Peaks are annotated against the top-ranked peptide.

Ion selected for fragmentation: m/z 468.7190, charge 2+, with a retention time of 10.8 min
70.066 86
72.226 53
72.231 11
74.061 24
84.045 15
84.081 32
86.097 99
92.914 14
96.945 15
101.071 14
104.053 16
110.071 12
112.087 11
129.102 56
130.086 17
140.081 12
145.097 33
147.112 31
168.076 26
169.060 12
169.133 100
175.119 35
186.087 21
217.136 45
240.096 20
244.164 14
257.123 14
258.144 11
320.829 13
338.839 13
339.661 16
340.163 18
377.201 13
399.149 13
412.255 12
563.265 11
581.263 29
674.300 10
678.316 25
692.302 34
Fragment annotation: 147.112 (y1 +K), 377.201 (y3 +TE), 563.265 (y5 +GE), 692.302 (y6 +E), 129.102 (y1-H2O), 130.086 (y1-NH3), 258.144 (y2-H2O), 674.300 (y6-H2O), 217.136 (a2), 74.061 (immonium T), 84.045 (immonium E-H2O), 84.081 (immonium K-NH3), 86.097 (immonium L/I), 104.053 (immonium M)
Best match: LMEGETEK
Chance of being right: 0.99
Chemical formula: C38H65N9O16S | Theoretical neutral mass: 935.4270 Da | Mass error: -3.8 ppm | Matched intensity: 39% | Backbone bonds with an ion: 4 of 7 | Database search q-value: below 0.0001 | Source protein: Chaperone protein ClpB (clpB, A0A0K2GCG7) | Protein's organism: Nitrospira moscoviensis | Neutral mass: 935.423 Da

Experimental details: The sample derives from Nitrospira moscoviensis. Experimental condition: run type: fraction series; strain: M-1; genome: NZ_CP011801.1; material: cells; medium: NOB mineral salts medium with nitrite; setting: membrane bioreactor, steady state; extract: soluble protein fraction, high pH reversed-phase fractionated; fraction: high pH fraction 8. The proteins were cleaved with trypsin. The experiment used Q Exactive as its mass spectrometer.